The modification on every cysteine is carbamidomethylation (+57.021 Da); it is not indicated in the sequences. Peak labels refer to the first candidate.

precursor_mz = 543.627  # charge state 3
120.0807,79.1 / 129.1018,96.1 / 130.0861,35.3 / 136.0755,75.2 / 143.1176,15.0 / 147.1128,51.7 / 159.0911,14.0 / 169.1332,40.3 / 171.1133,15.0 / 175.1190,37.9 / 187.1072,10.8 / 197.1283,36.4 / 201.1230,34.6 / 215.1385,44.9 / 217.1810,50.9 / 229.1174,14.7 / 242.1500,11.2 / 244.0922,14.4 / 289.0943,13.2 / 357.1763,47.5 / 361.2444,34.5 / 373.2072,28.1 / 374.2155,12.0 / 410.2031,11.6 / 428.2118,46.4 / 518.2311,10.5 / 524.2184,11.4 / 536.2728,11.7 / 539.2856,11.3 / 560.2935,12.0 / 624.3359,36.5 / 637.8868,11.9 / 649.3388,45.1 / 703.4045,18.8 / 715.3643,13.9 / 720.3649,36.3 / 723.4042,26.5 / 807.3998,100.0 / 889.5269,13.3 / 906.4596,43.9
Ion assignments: 129.1018 (y1-18); 130.0861 (y1-17); 147.1128 (y1); 169.1332 (internal PV-28); 187.1072 (internal VS); 197.1283 (internal PV); 201.1230 (internal DI-28); 215.1385 (internal TL); 229.1174 (internal DI); 244.0922 (b2); 289.0943 (internal CQ); 357.1763 (b3); 361.2444 (y3); 410.2031 (b4-18); 428.2118 (b4); 624.3359 (b6); 649.3388 (y5); 720.3649 (y6); 723.4042 (b7); 807.3998 (y7); 906.4596 (y8)
Best match: QDIAPVVVSACQTLK
How sure: near certain
Modifications: only the fixed ones
Elemental formula: C70H121N19O23S
Explained intensity: 64%
Protein's organism: Streptococcus mutans
Precursor neutral mass: 1627.859 Da

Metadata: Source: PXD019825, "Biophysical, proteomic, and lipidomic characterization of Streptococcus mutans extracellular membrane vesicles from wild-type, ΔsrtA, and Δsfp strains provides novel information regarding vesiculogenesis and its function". The sample is from Streptococcus mutans serotype C. Sample conditions: material: cytoplasmic membrane; medium: Terleckyj defined medium; genotype: srtA deletion. The protease here was trypsin. Run on Q Exactive HF.